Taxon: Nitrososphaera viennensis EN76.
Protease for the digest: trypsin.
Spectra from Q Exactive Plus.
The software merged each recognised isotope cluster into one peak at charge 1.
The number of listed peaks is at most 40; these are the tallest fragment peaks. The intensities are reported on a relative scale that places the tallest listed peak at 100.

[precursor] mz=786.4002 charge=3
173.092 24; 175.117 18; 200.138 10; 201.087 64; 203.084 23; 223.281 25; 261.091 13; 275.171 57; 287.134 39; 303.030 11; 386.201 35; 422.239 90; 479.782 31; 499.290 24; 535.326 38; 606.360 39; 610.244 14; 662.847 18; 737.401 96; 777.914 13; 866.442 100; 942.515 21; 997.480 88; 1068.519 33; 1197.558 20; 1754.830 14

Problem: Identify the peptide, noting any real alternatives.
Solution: SAQVLKEVSFAEAMEMALFGAK (prob. 99%)

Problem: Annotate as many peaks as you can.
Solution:
275.17,y3
422.24,y4
535.33,y5
606.36,y6
737.40,y7
866.44,y8
997.48,y9
1068.52,y10
1197.56,y11
287.13,b3
386.20,b4
499.29,b5
942.52,b9
200.14,y2-H2O
173.09,int(AE-CO)
201.09,int(AE)
203.08,int(AM)
261.09,int(ME)

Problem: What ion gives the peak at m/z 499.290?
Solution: At m/z 499.290 the ion is b5, which denotes the first 5 residues (SAQVL), charge 1+.

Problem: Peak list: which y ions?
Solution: y3, y4, y5, y6, y7, y8, y9, y10 and y11.

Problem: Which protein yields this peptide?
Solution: Aspartokinase (thrA, A0A060HPC4), residues 248 to 269.

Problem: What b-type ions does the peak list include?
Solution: b3, b4, b5 and b9.